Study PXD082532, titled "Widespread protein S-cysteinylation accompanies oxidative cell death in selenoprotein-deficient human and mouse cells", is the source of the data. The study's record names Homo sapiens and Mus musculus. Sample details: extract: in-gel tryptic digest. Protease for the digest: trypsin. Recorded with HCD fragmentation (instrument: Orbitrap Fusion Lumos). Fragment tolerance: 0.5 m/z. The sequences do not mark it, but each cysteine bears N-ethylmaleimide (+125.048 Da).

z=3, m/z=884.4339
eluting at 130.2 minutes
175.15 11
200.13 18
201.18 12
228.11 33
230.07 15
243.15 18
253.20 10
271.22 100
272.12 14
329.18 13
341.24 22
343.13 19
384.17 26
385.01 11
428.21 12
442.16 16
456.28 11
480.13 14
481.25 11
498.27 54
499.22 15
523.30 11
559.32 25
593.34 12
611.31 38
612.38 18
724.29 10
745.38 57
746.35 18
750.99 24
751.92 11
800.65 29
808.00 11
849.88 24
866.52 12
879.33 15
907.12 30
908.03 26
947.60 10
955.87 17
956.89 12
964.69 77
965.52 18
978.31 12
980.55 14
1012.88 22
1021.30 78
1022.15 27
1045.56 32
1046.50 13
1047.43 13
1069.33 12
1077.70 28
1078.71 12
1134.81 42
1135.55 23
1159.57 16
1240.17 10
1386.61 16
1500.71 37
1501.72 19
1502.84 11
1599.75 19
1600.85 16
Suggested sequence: (ac)-LDINLLDNVVNCLYHGEGAQQR (prob. 70%)
Annotation:
y1	175.15
a2	243.15
b2-H2O	253.20
b2	271.22
b3	384.17
b4	498.27
b4 iso1	499.22
y9^2	523.30
y5	559.32
b5-H2O	593.34
b5	611.31
b5 iso1	612.38
b6	724.29
y7	745.38
y7 iso1	746.35
y12^2	750.99
y13^2	800.65
y14^2	849.88
y15^2	907.12
y16^2	964.69
y17^2	1021.30
y9	1045.56
y9 iso1	1046.50
y18^2	1077.70
y19^2	1134.81
y11	1386.61
y12	1500.71
y12 iso1	1501.72
y13	1599.75
y13 iso1	1600.85